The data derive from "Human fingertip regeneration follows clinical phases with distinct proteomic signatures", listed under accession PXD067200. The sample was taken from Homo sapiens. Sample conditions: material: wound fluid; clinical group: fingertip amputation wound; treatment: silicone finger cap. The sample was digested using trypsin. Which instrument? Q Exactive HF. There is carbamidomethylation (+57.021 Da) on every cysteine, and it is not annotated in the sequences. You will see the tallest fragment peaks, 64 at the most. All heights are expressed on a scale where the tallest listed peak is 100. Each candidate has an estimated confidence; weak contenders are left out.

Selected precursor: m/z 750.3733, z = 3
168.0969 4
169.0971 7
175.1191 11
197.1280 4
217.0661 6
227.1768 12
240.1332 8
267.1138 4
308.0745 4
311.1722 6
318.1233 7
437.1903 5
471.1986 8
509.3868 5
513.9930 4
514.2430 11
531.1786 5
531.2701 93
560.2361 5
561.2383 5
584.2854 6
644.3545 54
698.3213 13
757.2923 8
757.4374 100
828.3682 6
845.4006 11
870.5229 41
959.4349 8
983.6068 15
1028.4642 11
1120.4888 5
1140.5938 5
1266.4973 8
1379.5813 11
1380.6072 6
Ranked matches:
- APAACLNFNCM[+15.9949]LILLPVCR (99%)
Formula: C97H161N27O26S4
Precursor error: -0.4 ppm
Bond coverage: 14 of 18
Protein's organism: Homo sapiens
Observed mass: 2248.098 Da
Order taken from the database: A1-P2, C10-M11, P16-C18
Peaks accounted for: y1 (175.1191) | y4 (531.2701) | y5 (644.3545) | y6 (757.4374) | y7 (870.5229) | y8 (983.6068) | b2 (169.0971) | b3 (240.1332) | b4 (311.1722) | b5 (471.1986) | b6 (584.2854) | b7 (698.3213) | b8 (845.4006) | b9 (959.4349) | b11 (1266.4973) | b12 (1379.5813) | y2-NH3 (318.1233) | y4-NH3 (514.2430) | b8-NH3 (828.3682) | int(PV) (197.1280) | int(LI) (227.1768) | int(CM[+15.9949]) (308.0745)